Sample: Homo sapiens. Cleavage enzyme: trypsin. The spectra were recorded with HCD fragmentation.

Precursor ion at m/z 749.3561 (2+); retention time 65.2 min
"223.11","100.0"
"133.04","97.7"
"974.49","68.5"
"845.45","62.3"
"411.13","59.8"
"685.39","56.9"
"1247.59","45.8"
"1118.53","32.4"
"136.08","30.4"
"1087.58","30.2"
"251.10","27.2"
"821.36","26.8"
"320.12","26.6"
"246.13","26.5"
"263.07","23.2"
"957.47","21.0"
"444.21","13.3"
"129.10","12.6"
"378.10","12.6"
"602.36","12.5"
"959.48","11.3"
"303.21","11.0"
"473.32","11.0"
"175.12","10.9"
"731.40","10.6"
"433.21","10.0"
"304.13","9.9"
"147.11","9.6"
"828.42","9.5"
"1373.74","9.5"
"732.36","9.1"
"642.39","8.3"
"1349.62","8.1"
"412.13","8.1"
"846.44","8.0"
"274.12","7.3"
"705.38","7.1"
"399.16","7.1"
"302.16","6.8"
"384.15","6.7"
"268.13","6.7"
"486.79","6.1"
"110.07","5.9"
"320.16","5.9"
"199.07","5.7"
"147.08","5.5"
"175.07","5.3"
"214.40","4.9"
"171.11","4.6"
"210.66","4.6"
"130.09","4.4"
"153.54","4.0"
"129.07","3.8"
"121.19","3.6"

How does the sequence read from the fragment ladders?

The precursor sits at m/z 749.3561 with charge 2+, so the neutral mass is 1496.698 Da.

Take water plus a proton (19.018) as the start and read the y series from the C-terminus:
y1 147.11: +128.09 = K
y2 303.21: +156.10 = R
y4 473.32: +170.11 = a gap consistent with A + V, or G + L/I
y5 602.36: +129.04 = E
y6 731.40: +129.04 = E
y7 845.45: +114.05 = N
y8 974.49: +129.04 = E
y9 1087.58: +113.09 = L/I
y10 1247.59: +160.01 = C(+57.02)
The last y ion falls 250.11 short of MH+, which corresponds to a gap consistent with S + Y

Stepping through the b ions from the N-terminus, beginning from a proton (1.007):
b2 251.10: +250.09 = a gap consistent with S + Y
b3 411.13: +160.03 = C(+57.02)

Putting the steps together: <250.09>C(+57.02)LENEE<170.11>RK. This is not a full sequence. Mass does not tell L from I, so L stands for either.

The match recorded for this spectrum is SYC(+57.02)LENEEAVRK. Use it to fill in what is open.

250.09 Da is SY, whose residues add up to 250.095.
170.11 Da is AV, whose residues add up to 170.106.
Total: 1496.693 Da calculated, 1496.698 Da from the precursor.

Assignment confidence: 0.99
What each peak is:
y1 147.11
y2 303.21
y4 473.32
y5 602.36
y6 731.40
y7 845.45
y8 974.49
y9 1087.58
y10 1247.59
b2 251.10
b3 411.13
y1-H2O 129.10
y1-NH3 130.09
y7-NH3 828.42
y8-NH3 957.47
a2 223.11
internal-AV 171.11
internal-C(+57.02)L-CO 246.13
internal-C(+57.02)L 274.12
imm(C(cam)) 133.04
imm(Y) 136.08